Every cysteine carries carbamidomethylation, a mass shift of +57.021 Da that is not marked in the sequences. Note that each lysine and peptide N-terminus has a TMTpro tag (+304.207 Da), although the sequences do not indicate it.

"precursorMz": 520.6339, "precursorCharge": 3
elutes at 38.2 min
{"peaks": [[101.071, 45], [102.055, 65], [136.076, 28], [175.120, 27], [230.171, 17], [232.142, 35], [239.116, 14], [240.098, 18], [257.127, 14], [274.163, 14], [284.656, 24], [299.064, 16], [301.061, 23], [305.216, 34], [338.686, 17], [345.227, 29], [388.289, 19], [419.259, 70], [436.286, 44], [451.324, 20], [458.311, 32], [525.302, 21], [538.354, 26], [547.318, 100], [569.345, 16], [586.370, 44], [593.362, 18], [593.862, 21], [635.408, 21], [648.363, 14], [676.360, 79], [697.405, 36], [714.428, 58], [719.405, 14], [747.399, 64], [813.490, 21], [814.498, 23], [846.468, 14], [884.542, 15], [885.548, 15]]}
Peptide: NQEAVQQLLGR
Confidence: 99%
PTMs: only the fixed ones; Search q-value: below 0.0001; Protein's organism: Mus musculus; Neutral mass: 1558.880 Da
Labelled peaks:
y1	175.120
y2	232.142
y3	345.227
y4	458.311
y5	586.370
y6	714.428
y8	884.542
b1	419.259
b2	547.318
b3	676.360
b4	747.399
b5	846.468
y5-NH3	569.345
y6-NH3	697.405
a3	648.363
a4	719.405
int. QQ	257.127
immonium Q	101.071
immonium E	102.055
whole tag	305.216
y8 isotope	885.548

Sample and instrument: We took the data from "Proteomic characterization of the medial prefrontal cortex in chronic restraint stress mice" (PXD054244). The analysed material came from Mus musculus. Sample details: material: medial prefrontal cortex. The digest was prepared with trypsin. Source instrument: Orbitrap Fusion Lumos.